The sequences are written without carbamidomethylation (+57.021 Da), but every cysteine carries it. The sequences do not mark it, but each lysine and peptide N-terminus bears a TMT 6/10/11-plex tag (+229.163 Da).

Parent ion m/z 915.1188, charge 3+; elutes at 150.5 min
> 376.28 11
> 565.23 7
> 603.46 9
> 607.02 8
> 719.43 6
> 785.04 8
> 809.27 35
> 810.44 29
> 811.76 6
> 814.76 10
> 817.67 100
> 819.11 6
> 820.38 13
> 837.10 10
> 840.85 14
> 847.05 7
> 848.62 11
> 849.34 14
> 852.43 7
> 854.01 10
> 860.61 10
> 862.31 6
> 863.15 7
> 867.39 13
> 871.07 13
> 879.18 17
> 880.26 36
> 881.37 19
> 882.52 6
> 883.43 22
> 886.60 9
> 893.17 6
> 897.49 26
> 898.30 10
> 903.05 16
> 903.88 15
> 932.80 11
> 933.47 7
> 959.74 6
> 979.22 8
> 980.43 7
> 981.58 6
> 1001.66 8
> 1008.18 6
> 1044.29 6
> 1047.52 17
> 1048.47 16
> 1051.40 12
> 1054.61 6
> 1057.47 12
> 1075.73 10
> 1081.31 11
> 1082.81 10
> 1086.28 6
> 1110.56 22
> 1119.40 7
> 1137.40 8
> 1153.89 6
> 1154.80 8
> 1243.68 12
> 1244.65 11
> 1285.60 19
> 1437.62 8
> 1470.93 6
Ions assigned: 817.67 b12++ | 880.26 y7+ | 809.27 y6+ | 883.43 b13++ | 1110.56 y9+ | 1285.60 b20++ | 881.37 y7+ isotope | 1047.52 b7+ | 879.18 b5+ | 849.34 y14++ | 1243.68 b9+ | 932.80 y16++ or b14++ | 1244.65 b9+ isotope | 565.23 b3+ | 1470.93 b11+
Peptide matches:
  YGDQWPAPVLNYMVANEQ[+0.9840]YVR (leaning)
  YGDQWPAPVLNYMVAN[+0.9840]EQYVR (doubtful)
Too few site-determining ions to place the modification firmly.
Organism: Paratrimastix pyriformis

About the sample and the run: The analysed material came from Paratrimastix pyriformis. Recorded for this sample: material: cells; tmt channels: differential centrifugation subcellular fractions (LOPIT). Protein digestion was performed with trypsin. Mass spectrometer: Orbitrap Fusion. Fragmentation method: CID. MS2 resolution: low (0.5 m/z tolerance).